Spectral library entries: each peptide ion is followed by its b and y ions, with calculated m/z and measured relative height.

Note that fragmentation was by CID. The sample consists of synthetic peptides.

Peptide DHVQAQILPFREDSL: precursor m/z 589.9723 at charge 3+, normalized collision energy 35
219.134, 1.09 "y2"
240.614, 0.45 "b4++"
276.132, 1.33 "b5++"
310.156, 0.26 "y5++"
334.161, 0.33 "y3"
340.162, 2.77 "b6++"
352.162, 0.63 "b3"
463.203, 0.64 "y4"
480.220, 2.77 "b4"
488.759, 16.02 "y8++"
501.772, 2.19 "b9++"
551.257, 3.22 "b5"
575.306, 2.19 "b10++"
609.330, 0.76 "y10++"
619.305, 1.55 "y5"
653.357, 3.27 "b11++"
679.316, 12.57 "b6"
717.878, 2.62 "b12++"
758.412, 0.91 "y13++"
766.373, 2.21 "y6"
775.392, 10.91 "b13++"
792.400, 48.12 "b7"
818.908, 23.86 "b14++"
826.941, 0.35 "y14++"
863.426, 100.00 "y7"
905.484, 13.27 "b8"
976.510, 4.96 "y8"
1002.537, 0.08 "b9"
1089.594, 0.81 "y9"
1149.605, 0.04 "b10"
1217.652, 0.01 "y10"
1288.690, 0.01 "y11"

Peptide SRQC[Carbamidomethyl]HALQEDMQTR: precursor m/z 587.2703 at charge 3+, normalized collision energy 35
175.119, 3.16 "y1"
186.603, 1.30 "b3++"
202.616, 1.26 "y3++"
244.140, 5.25 "b2"
266.618, 1.09 "b4++"
268.136, 2.53 "y4++"
276.167, 6.92 "y2"
325.650, 4.70 "y5++"
335.148, 60.74 "b5++"
370.666, 100.00 "b6++"
372.199, 6.96 "b3"
390.171, 3.10 "y6++"
404.225, 11.69 "y3"
427.208, 75.59 "b7++"
454.201, 10.53 "y7++"
491.238, 87.30 "b8++"
532.230, 19.48 "b4"
535.266, 51.76 "y4"
546.261, 21.15 "y9++"
555.759, 72.80 "b9++"
613.273, 51.61 "b10++"
614.791, 9.86 "y10++"
650.293, 46.88 "y5"
669.289, 42.31 "b5"
678.793, 7.14 "b11++"
740.326, 24.10 "b6"
742.822, 11.65 "b12++"
758.835, 3.84 "y12++"
779.335, 80.81 "y6"
793.346, 5.45 "b13++"
836.886, 1.77 "y13++"
853.410, 22.00 "b7"
907.394, 76.27 "y7"
981.468, 1.64 "b8"
1020.478, 35.13 "y8"
1091.515, 10.30 "y9"
1110.511, 0.08 "b9"
1225.538, 0.26 "b10"
1356.578, 0.10 "b11"

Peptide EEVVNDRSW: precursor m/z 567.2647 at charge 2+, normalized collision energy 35
205.097, 7.60 "y1"
259.092, 8.12 "b2"
282.132, 0.16 "y4++"
292.129, 10.44 "y2"
339.154, 0.55 "y5++"
358.161, 7.35 "b3"
388.688, 7.24 "y6++"
438.222, 11.71 "y7++"
448.230, 20.30 "y3"
457.229, 6.42 "b4"
465.220, 0.86 "b8++"
502.743, 1.01 "y8++"
563.257, 2.01 "y4"
677.300, 100.00 "y5"
686.299, 0.90 "b6"
776.369, 42.68 "y6"
842.400, 3.10 "b7"
875.437, 14.54 "y7"
929.432, 5.44 "b8"
1004.480, 0.04 "y8"

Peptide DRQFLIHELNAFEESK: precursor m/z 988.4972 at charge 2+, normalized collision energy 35
363.187, 2.09 "y3"
400.194, 1.49 "b3"
469.235, 0.96 "y8++"
492.230, 4.06 "y4"
520.270, 2.66 "b8++"
547.262, 2.91 "b4"
576.812, 3.00 "b9++"
602.286, 0.64 "y10++"
633.833, 8.24 "b10++"
639.298, 6.68 "y5"
660.346, 12.98 "b5"
669.352, 11.98 "b11++"
710.336, 8.17 "y6"
715.370, 0.85 "y12++"
742.886, 7.90 "b12++"
773.430, 32.45 "b6"
788.904, 1.49 "y13++"
807.407, 17.99 "b13++"
824.378, 11.55 "y7"
871.928, 37.30 "b14++"
910.489, 21.50 "b7"
915.444, 23.45 "b15++"
930.984, 100.00 "y15++"
937.463, 16.96 "y8"
1039.532, 17.76 "b8"
1066.505, 11.39 "y9"
1152.616, 13.07 "b9"
1203.564, 19.40 "y10"
1266.659, 7.17 "b10"
1316.648, 6.79 "y11"
1337.696, 7.87 "b11"
1429.732, 2.04 "y12"
1484.765, 7.42 "b12"
1576.801, 1.20 "y13"
1613.807, 5.20 "b13"
1704.859, 0.90 "y14"
1742.850, 2.45 "b14"
1829.882, 0.81 "b15"

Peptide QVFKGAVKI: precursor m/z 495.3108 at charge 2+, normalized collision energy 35
228.134, 9.63 "b2"
244.166, 0.53 "y5++"
252.152, 0.45 "b4++"
260.197, 14.18 "y2"
308.213, 1.28 "y6++"
316.182, 1.96 "b6++"
359.265, 4.04 "y3"
365.716, 1.80 "b7++"
375.203, 3.00 "b3"
381.747, 5.85 "y7++"
429.763, 100.00 "b8++"
430.302, 52.25 "y4"
431.281, 3.01 "y8++"
503.298, 8.41 "b4"
560.319, 1.15 "b5"
615.419, 5.97 "y6"
631.356, 10.23 "b6"
730.425, 14.34 "b7"
762.487, 27.47 "y7"
858.520, 8.65 "b8"
861.556, 1.14 "y8"

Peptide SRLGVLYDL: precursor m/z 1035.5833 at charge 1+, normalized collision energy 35
357.224, 0.66 "b3"
410.192, 0.25 "y3"
414.246, 0.40 "b4"
513.314, 0.75 "b5"
523.276, 0.16 "y4"
622.345, 0.15 "y5"
626.398, 1.68 "b6"
679.366, 0.39 "y6"
789.462, 5.08 "b7"
792.450, 0.35 "y7"
904.489, 100.00 "b8"
948.551, 0.60 "y8"

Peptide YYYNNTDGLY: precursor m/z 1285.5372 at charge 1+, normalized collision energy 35
467.214, 0.91 "y4"
490.197, 2.21 "b3"
568.261, 1.16 "y5"
604.240, 5.93 "b4"
682.304, 7.25 "y6"
718.283, 11.60 "b5"
796.347, 12.03 "y7"
819.331, 9.58 "b6"
934.358, 28.91 "b7"
959.411, 22.75 "y8"
991.379, 6.78 "b8"
1104.463, 100.00 "b9"
1122.474, 2.82 "y9"

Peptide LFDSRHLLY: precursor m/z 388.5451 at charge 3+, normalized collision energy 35
182.081, 37.11 "y1"
261.160, 11.67 "b2"
273.158, 0.16 "y4++"
295.165, 8.81 "y2"
310.164, 1.62 "b5++"
351.208, 0.72 "y5++"
376.187, 15.67 "b3"
378.693, 9.50 "b6++"
394.724, 8.50 "y6++"
408.249, 0.74 "y3"
435.235, 48.58 "b7++"
452.238, 78.22 "y7++"
491.777, 100.00 "b8++"
525.772, 82.52 "y8++"
545.308, 0.42 "y4"
619.320, 0.12 "b5"
701.409, 0.08 "y5"
756.379, 2.59 "b6"
788.441, 0.22 "y6"
869.463, 1.57 "b7"